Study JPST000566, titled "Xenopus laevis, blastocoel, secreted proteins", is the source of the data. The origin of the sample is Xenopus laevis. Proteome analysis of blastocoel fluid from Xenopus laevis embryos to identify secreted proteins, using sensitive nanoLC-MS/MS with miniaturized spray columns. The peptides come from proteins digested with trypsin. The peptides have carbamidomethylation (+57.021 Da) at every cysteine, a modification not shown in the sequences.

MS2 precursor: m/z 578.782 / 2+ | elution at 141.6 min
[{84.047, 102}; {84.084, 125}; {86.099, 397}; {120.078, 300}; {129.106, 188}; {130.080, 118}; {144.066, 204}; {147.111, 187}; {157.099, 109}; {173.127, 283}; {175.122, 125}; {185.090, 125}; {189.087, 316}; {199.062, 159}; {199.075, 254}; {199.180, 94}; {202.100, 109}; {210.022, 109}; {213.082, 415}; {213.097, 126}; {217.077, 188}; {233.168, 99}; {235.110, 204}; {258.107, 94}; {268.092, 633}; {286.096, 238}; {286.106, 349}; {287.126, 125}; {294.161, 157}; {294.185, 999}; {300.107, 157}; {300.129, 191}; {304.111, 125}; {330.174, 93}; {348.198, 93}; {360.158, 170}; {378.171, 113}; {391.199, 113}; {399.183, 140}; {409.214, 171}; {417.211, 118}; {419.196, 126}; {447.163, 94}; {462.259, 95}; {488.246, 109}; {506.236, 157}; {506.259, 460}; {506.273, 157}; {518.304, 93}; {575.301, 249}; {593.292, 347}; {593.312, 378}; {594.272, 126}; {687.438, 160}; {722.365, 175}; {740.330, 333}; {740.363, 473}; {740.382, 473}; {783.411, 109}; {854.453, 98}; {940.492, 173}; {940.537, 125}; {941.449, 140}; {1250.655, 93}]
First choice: DTSLFSPDFK
Match probability: 99%
Modified residues: none
Calculated mass: 1155.5448 Da
Intensity explained: 42%
Cleavages seen: 8 of 9
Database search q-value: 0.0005
Order not shown by the fragments: D1-T2
Interpreted peaks:
120.08,imm(F)
147.11,y1
189.09,a2
199.08,b2-H2O
217.08,b2
286.11,b3-H2O
294.19,y2
304.11,b3
348.20,int SLF
360.16,int PDF
391.20,y3-H2O
399.18,b4-H2O
409.21,y3
417.21,b4
488.25,y4-H2O
506.26,y4
575.30,y5-H2O
593.29,y5
722.37,y6-H2O
740.36,y6
940.49,y8